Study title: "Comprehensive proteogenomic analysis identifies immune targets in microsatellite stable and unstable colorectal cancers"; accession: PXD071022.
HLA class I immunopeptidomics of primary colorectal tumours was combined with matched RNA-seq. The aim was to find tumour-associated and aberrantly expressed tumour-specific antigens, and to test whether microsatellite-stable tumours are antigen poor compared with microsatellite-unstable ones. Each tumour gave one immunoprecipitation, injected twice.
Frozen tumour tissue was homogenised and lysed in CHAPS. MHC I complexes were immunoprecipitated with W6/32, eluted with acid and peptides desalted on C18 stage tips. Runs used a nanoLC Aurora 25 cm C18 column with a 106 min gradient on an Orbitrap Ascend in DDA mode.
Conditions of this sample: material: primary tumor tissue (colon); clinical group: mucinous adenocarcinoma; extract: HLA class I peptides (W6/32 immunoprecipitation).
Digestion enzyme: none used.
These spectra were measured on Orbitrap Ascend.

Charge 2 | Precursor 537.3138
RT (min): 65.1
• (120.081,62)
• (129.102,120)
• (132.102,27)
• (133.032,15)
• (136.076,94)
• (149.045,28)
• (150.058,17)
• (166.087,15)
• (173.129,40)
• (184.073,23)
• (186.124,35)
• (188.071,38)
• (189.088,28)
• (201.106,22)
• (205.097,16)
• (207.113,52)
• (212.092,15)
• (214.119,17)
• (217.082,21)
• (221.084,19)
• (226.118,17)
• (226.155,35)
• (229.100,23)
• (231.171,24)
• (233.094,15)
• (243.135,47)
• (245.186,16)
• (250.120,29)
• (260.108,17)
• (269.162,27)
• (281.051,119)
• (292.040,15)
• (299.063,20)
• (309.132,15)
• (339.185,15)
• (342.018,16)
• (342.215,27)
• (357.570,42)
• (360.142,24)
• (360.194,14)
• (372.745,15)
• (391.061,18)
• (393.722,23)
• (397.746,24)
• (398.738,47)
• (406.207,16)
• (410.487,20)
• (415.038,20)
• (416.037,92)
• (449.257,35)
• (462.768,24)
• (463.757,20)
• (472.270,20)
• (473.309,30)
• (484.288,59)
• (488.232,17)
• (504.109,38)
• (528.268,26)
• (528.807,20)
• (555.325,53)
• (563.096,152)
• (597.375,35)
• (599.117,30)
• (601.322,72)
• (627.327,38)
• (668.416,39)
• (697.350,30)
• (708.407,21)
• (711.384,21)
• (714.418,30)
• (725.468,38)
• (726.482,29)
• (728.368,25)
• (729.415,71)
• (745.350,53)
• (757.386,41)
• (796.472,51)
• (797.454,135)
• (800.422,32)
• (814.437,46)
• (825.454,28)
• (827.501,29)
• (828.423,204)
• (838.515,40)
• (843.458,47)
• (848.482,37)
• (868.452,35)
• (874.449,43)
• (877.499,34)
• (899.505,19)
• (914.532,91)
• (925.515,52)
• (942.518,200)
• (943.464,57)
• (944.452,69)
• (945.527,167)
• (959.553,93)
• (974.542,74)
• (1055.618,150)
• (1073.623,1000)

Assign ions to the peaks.
132.10 → y1
226.16 → b2
231.17 → y2
339.19 → b3-H2O
473.31 → y4
488.23 → b4
601.32 → b5
729.42 → b6
825.45 → b7-H2O
843.46 → b7
914.53 → a8
942.52 → b8
945.53 → y8
1073.62 → precursor

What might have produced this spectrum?
1) KPMMIKNVL [secure, 98%]

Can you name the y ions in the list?
y1, y2, y4 and y8.

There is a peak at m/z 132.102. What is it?
Assignment for m/z 132.102: y1, i.e. the last residue (L), charge 1+.

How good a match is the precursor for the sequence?
Computed m/z 537.3141, giving -0.6 ppm error.

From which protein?
Fumarate hydratase, mitochondrial (FH, P07954), residues 409 to 417.